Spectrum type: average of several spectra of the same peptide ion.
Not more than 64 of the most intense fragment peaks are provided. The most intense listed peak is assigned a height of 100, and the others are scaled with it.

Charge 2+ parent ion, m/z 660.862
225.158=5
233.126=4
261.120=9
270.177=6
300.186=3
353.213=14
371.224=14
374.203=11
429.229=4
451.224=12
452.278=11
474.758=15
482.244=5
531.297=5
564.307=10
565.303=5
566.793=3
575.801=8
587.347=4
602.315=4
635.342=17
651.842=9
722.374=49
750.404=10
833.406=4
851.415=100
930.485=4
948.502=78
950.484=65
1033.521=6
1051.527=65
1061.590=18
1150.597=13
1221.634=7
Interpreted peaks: y7 at 851.415, y9 at 1051.527, y8 at 950.484, y6 at 722.374, y5 at 635.342, b4-H2O at 353.213, b4 at 371.224, y10 at 1150.597, y3 at 451.224, b5-H2O at 452.278, y4 at 564.307, prec-H2O++ at 651.842, y10++ at 575.801, y11 at 1221.634, y9-H2O at 1033.521, b3 at 270.177, y4 isotope at 565.303, y11-H2O++ at 602.315, int(VTVE) at 429.229, y7-H2O at 833.406, y10-H2O++ at 566.793, int(VTV) at 300.186
Possible peptides:
- VAVTVESALFER - 99%
Modified residues: none
Chemical formula: C59H97N15O19
Calculated monoisotopic mass: 1319.7085 Da
Share of listed intensity explained: 72%

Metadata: The sample was prepared from Zea mays. Fragmented using CID.